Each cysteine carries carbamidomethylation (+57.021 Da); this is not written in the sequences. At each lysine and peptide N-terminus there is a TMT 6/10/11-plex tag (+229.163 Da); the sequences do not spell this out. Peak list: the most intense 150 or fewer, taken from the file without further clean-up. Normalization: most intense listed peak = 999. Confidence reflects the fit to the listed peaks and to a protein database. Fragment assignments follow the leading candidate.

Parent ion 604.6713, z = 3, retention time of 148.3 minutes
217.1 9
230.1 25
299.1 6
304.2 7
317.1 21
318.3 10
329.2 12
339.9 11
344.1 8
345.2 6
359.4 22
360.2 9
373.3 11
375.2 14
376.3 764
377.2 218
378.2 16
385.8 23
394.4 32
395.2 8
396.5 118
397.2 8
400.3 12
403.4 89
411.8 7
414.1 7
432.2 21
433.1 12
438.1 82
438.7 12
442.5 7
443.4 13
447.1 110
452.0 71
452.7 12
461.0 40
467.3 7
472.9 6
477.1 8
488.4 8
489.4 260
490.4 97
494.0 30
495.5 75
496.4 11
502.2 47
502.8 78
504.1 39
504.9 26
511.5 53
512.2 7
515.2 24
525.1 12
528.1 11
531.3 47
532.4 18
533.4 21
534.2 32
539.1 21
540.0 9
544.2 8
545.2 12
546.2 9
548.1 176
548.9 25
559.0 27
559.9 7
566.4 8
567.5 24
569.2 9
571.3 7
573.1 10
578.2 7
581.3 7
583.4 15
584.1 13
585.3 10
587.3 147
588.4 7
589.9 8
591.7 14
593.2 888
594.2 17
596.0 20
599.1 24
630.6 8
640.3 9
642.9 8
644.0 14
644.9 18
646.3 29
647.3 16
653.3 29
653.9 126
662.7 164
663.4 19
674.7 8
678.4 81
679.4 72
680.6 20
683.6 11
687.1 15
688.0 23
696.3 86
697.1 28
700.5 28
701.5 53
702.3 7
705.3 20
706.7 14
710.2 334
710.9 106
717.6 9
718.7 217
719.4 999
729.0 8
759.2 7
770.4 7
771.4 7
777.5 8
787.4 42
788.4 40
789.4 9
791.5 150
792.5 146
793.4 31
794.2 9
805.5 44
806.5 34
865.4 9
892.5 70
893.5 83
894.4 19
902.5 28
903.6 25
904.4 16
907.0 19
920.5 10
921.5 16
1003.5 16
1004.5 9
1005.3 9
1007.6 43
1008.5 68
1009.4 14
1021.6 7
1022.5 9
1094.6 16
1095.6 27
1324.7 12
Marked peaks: 376.3 = y1; 377.2 = y1 M+1; 396.5 = b5²⁺; 403.4 = y5²⁺; 438.1 = b6-H2O²⁺; 447.1 = b6²⁺; 489.4 = y2; 490.4 = y2 M+1; 511.5 = y7²⁺; 531.3 = b3; 532.4 = b3 M+1; 548.1 = b8²⁺; 587.3 = y3-NH3; 588.4 = y3-NH3 M+1; 653.3 = b10-H2O²⁺; 662.7 = b10²⁺; 678.4 = b4; 700.5 = y4-H2O; 701.5 = y4-NH3; 702.3 = y4-NH3 M+1; 710.2 = b11-H2O²⁺; 718.7 = b11²⁺ or y4; 787.4 = y5-H2O; 791.5 = b5; 805.5 = y5; 892.5 = b6; 902.5 = y6-H2O; 1007.6 = b7
Match: VAMFLTDSNN(deam)IK
Estimated confidence: very likely
Other candidates: VAMFLTDSN(deam)NIK (long shot)
Molecular formula: C75[13C]8H136N16[15N]2O24S
Theoretical neutral mass: 1810.9905 Da
Cleavages seen: 8 of 11
Stretches of unproven order: V1-M3, N9-N10

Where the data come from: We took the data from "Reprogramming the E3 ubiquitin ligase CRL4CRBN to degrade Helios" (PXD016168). The sample originates from Homo sapiens. Recorded for this sample: run type: fraction series; strain: Jurkat; material: cells; health: T-cell acute lymphoblastic leukemia cell line; time: 4 hours; tmt channels: vehicle (DMSO) x3, ALV1 1 µM, ALV2 1 µM; fraction: 3. Protease: trypsin. The peptide ions were fragmented by CID; the mass spectrometer was Orbitrap Fusion Lumos. Fragment tolerance: 0.5 m/z.